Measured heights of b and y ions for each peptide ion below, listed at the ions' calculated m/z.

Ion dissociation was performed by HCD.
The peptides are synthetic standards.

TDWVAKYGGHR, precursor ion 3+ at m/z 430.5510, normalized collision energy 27
537.286 [1000] <y9(2+)>
444.246 [550] <y8(2+)>
589.284 [480] <y5>
394.712 [430] <y7(2+)>
594.799 [360] <y10(2+)>
788.416 [300] <y7>
217.082 [290] <b2>
426.221 [260] <y4>
359.193 [150] <y6(2+)>
717.379 [120] <y6>
403.161 [90] <b3>
175.119 [80] <y1>
887.485 [70] <y8>
295.146 [40] <y5(2+)>
369.199 [40] <y3>
312.178 [20] <y2>
502.230 [20] <b4>
213.614 [10] <y4(2+)>

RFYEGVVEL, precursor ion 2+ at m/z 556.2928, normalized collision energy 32
752.373 [1000] <b6>
851.441 [710] <b7>
980.484 [430] <b8>
653.304 [360] <b5>
132.102 [330] <y1>
261.145 [70] <y2>
596.283 [70] <b4>
360.213 [30] <y3>
298.645 [20] <b4(2+)>
376.690 [20] <b6(2+)>

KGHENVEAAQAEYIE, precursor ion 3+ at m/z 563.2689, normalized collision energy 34
148.060 [1000] <y1>
532.760 [740] <b10(2+)>
568.278 [600] <b11(2+)>
468.730 [340] <b9(2+)>
261.145 [320] <y2>
632.799 [250] <b12(2+)>
433.212 [240] <b8(2+)>
936.453 [150] <b9>
865.416 [80] <b8>
794.379 [70] <b7>
1064.512 [70] <b10>
624.288 [60] <y5>
397.693 [50] <b7(2+)>
665.337 [50] <b6>
1264.592 [50] <b12>
452.225 [30] <b4>
714.331 [30] <b13(2+)>
1135.549 [30] <b11>
186.124 [20] <b2>
323.183 [20] <b3>
333.172 [20] <b6(2+)>
424.208 [20] <y3>
566.268 [20] <b5>

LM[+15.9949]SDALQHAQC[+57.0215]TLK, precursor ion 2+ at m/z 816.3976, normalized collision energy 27
857.430 [1000] <y7>
686.338 [833] <y12(2+)>
720.371 [833] <y6>
1371.669 [833] <y12>
985.488 [667] <y8>
759.856 [500] <y13(2+)>
775.365 [500] <b7>
147.113 [333] <y1>
261.127 [333] <b2>
521.275 [333] <y4>
534.223 [333] <b5>
585.308 [333] <y10(2+)>
649.334 [333] <y5>
1098.572 [333] <y9>
1169.609 [333] <y10>
260.197 [167] <y2>
463.186 [167] <b4>
647.307 [167] <b6>
1111.520 [167] <b10>

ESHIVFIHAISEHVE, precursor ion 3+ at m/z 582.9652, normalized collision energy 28
713.362 [1000] <b6>
148.060 [957] <y1>
784.384 [957] <y7>
461.225 [870] <y8(2+)>
640.835 [870] <y11(2+)>
247.129 [783] <y2>
482.256 [783] <b8(2+)>
697.377 [739] <y12(2+)>
354.141 [652] <b3>
517.767 [652] <y9(2+)>
750.883 [522] <b13(2+)>
682.354 [478] <b12(2+)>
566.293 [435] <b5>
826.446 [435] <b7>
467.225 [391] <b4>
574.317 [391] <b10(2+)>
600.262 [391] <y5>
591.301 [261] <y10(2+)>
921.442 [261] <y8>
384.188 [174] <y3>
617.833 [131] <b11(2+)>
765.907 [131] <y13(2+)>
217.082 [87] <b2>
809.423 [87] <y14(2+)>
1147.626 [87] <b10>
1363.700 [87] <b12>
513.230 [44] <y4>
1034.542 [44] <b9>

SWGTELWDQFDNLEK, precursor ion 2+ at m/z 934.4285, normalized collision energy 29
1194.543 [1000] <y9>
1008.463 [710] <y8>
1307.627 [490] <y10>
274.119 [480] <b2>
1594.738 [340] <y13>
893.436 [280] <y7>
503.282 [240] <y4>
1436.669 [230] <y11>
618.309 [210] <y5>
765.378 [210] <y6>
331.140 [140] <b3>
147.113 [110] <y1>
276.155 [100] <y2>
389.239 [90] <y3>
432.188 [90] <b4>
561.230 [90] <b5>
1537.717 [90] <y12>
674.314 [80] <b6>
860.394 [60] <b7>
654.317 [10] <y10(2+)>
890.912 [10] <y14(2+)>

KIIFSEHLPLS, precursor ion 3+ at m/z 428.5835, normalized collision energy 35
106.050 [1000] <y1>
428.240 [980] <b7(2+)>
110.071 [740] <imm H>
484.782 [280] <b8(2+)>
855.472 [270] <b7>
718.413 [230] <b6>
968.556 [110] <b8>
242.186 [100] <b2>
533.308 [100] <b9(2+)>
355.270 [70] <b3>
219.134 [50] <y2>
316.187 [50] <y3>
502.339 [30] <b4>
589.371 [20] <b5>

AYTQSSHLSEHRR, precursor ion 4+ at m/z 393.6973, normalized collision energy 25
554.784 [1000] <y9(2+)>
446.560 [420] <y11(3+)>
618.813 [290] <y10(2+)>
511.268 [150] <y8(2+)>
669.337 [130] <y11(2+)>
234.643 [90] <y3(2+)>
500.915 [90] <y12(3+)>
235.108 [80] <b2>
370.192 [70] <y9(3+)>
399.222 [70] <y6(2+)>
467.752 [70] <y7(2+)>
175.119 [50] <y1>
342.680 [30] <y5(2+)>
412.878 [30] <y10(3+)>
312.170 [10] <y7(3+)>

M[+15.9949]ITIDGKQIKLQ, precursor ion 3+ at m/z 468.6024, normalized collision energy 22
572.340 [1000] <y10(2+)>
407.761 [360] <y7(2+)>
629.398 [160] <y5>
465.274 [140] <y8(2+)>
261.127 [130] <b2>
628.882 [130] <y11(2+)>
521.816 [120] <y9(2+)>
590.285 [80] <b5>
501.340 [60] <y4>
147.076 [40] <y1>
362.174 [30] <b3>
388.255 [30] <y3>
260.160 [20] <y2>
315.203 [20] <y5(2+)>
929.541 [20] <y8>
775.402 [10] <b7>

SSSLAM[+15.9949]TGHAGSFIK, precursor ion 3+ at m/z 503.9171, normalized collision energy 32
568.282 [1000] <y11(2+)>
175.071 [460] <b2>
532.763 [390] <y10(2+)>
147.113 [370] <y1>
668.340 [270] <y13(2+)>
917.484 [270] <y9>
624.824 [260] <y12(2+)>
622.356 [220] <y6>
816.436 [180] <y8>
459.246 [150] <y9(2+)>
551.319 [150] <y5>
260.197 [130] <y2>
759.415 [120] <y7>
380.211 [80] <y7(2+)>
262.103 [70] <b3>
1064.519 [60] <y10>
1135.556 [60] <y11>
408.722 [50] <y8(2+)>
407.265 [40] <y3>
711.856 [40] <y14(2+)>
494.297 [30] <y4>

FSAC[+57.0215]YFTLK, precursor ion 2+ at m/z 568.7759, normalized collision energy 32
902.444 [1000] <y7>
989.476 [840] <y8>
831.407 [550] <y6>
671.376 [400] <y5>
235.108 [340] <b2>
361.245 [270] <y3>
508.313 [250] <y4>
147.113 [150] <y1>
416.207 [120] <y6(2+)>
260.197 [110] <y2>
451.726 [30] <y7(2+)>
629.239 [30] <b5>
466.175 [20] <b4>